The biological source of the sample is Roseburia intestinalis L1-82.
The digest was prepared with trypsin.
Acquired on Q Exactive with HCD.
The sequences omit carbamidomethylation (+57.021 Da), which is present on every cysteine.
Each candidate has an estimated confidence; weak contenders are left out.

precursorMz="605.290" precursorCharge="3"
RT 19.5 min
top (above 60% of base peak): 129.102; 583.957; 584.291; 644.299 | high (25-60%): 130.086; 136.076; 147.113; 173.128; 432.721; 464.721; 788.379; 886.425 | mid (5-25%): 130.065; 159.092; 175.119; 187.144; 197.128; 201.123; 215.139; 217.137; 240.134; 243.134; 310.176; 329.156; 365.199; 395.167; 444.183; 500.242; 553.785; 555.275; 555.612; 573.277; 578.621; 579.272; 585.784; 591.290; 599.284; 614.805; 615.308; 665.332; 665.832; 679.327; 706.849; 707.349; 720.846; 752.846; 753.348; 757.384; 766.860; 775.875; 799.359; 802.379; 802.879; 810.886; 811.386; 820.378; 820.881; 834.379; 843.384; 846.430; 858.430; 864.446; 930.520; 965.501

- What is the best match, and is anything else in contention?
  SLDRGDLEWREM[+15.9949]YK (prob. 99%)

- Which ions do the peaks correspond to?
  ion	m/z
y1-H2O	129.102
y1-NH3	130.086
immonium Y	136.076
y1	147.113
immonium W	159.092
a2	173.128
b2	201.123
y2	310.176
internal DRG	329.156
y6-CH4SO 2+	432.721
internal DRGD	444.183
y6 2+	464.721
y11 3+	500.242
y8-CH4SO 2+	553.785
p-CH4SO 3+	583.957
p-CH4SO 3+ isotope	584.291
y8 2+	585.784
p-H2O 3+	599.284
b10 2+	614.805
b10 2+ isotope	615.308
b6	644.299
b11 2+	679.327
b12 2+	752.846
b12 2+ isotope	753.348
b7	757.384
b13 2+	834.379
a8	858.430
b8	886.425